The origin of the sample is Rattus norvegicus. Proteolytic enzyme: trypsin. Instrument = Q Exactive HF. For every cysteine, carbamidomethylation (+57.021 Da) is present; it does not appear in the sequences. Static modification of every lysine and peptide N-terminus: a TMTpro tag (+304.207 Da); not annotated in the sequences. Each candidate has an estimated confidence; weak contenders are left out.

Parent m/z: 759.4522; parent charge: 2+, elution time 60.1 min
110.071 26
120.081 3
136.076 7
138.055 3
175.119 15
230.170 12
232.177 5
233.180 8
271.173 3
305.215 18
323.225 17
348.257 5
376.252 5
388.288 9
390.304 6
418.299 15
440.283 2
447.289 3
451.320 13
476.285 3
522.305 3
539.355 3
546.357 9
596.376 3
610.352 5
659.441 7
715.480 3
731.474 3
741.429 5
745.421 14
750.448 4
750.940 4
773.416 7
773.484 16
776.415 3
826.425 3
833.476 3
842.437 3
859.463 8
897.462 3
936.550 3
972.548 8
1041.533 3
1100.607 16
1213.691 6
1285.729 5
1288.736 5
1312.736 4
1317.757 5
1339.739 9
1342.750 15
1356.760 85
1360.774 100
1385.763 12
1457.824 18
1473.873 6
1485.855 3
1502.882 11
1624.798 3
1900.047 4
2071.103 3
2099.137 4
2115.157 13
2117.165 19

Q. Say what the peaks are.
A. 175.12 [y1] | 476.29 [y4] | 745.42 [y7] | 859.46 [y8] | 972.55 [y9] | 1100.61 [y10] | 418.30 [b1] | 546.36 [b2] | 659.44 [b3] | 773.48 [b4] | 271.17 [y2-NH3] | 842.44 [y8-NH3] | 390.30 [a1] | 750.45 [p-H2O(2+)] | 750.94 [p-NH3(2+)] | 305.22 [cleaved tag]

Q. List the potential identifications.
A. LQLNPTASTIR (very high)

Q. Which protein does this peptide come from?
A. Sodium/hydrogen exchanger 1 (Slc9a1, P26431), residues 38 to 48; it is shared, with other genes numbering 1.

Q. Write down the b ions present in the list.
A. b1, b2, b3 and b4.